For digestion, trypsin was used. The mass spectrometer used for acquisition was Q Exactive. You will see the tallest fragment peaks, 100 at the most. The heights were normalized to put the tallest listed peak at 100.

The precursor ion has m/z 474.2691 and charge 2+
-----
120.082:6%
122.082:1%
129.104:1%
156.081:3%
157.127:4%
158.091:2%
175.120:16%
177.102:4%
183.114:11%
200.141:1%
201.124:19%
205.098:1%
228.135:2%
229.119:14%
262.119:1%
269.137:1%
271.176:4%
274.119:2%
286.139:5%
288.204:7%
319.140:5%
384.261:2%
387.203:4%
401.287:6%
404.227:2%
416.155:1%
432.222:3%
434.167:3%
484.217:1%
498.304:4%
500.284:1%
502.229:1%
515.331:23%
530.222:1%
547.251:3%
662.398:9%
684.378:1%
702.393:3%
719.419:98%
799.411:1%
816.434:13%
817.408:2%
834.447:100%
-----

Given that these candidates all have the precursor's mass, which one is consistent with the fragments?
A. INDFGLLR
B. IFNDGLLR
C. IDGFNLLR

C - IDGFNLLR.

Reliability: 99%
Fragment assignments: y7 = 834.447, y6 = 719.419, y4 = 515.331, a2 = 201.124, y1 = 175.120, b2 = 229.119, y7-H2O = 816.434, y5 = 662.398, y2 = 288.204, y3 = 401.287, Imm-F = 120.082, b3 = 286.139, internal GFN = 319.140, y4-NH3 = 498.304, y2-NH3 = 271.176, internal GF-CO = 177.102, y6-NH3 = 702.393, internal GFNL = 432.222, b5 = 547.251, internal DGFN = 434.167, y1-NH3 = 158.091, y3-NH3 = 384.261, internal NL = 228.135, internal GF = 205.098, internal NL-CO = 200.141, internal FN = 262.119, b5-NH3 = 530.222